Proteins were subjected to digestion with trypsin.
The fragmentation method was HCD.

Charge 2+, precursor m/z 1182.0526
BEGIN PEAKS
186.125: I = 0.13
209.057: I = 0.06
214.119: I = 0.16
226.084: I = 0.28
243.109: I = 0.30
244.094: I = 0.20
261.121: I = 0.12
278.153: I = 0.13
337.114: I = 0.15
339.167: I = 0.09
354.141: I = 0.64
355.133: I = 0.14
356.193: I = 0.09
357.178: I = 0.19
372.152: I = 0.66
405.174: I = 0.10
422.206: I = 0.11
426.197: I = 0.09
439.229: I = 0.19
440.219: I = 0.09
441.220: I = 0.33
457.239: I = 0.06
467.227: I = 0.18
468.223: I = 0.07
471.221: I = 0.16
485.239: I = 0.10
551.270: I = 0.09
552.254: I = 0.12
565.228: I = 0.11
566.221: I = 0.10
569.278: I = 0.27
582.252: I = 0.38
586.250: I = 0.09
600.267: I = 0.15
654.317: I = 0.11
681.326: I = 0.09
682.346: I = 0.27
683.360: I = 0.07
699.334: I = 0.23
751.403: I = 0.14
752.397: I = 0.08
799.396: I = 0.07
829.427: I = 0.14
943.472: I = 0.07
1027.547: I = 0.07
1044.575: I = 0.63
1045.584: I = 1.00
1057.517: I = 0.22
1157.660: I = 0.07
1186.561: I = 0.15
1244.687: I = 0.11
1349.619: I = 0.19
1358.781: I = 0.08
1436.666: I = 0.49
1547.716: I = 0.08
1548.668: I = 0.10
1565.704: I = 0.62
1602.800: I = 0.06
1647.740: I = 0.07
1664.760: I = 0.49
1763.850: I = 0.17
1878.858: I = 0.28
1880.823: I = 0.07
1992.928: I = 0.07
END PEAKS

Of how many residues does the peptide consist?
The peptide has 19 residues.

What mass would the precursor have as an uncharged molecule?
2362.091 Da, calculated as (m/z − 1.00728) × 2.

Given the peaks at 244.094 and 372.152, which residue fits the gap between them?
They sit 128.058 apart, and that matches glutamine (Q) (residue mass 128.059).

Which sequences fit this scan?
{"ENQIDVVESYENNFLQYMK": 0.99}

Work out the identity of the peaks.
226.084 = b2-H2O, 243.109 = int NQ, 244.094 = b2, 278.153 = y2, 354.141 = b3-H2O, 356.193 = int NQI, 357.178 = int QID, 372.152 = b3, 441.220 = y3, 457.239 = a4, 467.227 = b4-H2O, 471.221 = int NQID, 485.239 = b4, 551.270 = y4-H2O, 552.254 = y4-NH3, 569.278 = y4, 582.252 = b5-H2O, 600.267 = b5, 681.326 = b6-H2O, 682.346 = y5, 699.334 = b6, 829.427 = y6, 943.472 = y7, 1057.517 = y8, 1186.561 = y9, 1349.619 = y10, 1436.666 = y11, 1548.668 = y12-NH3, 1565.704 = y12, 1647.740 = y13-NH3, 1664.760 = y13, 1763.850 = y14, 1878.858 = y15

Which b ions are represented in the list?
b2, b3, b4, b5 and b6.

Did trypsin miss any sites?
Zero missed sites.

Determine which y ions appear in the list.
y2, y3, y4, y5, y6, y7, y8, y9, y10, y11, y12, y13, y14 and y15.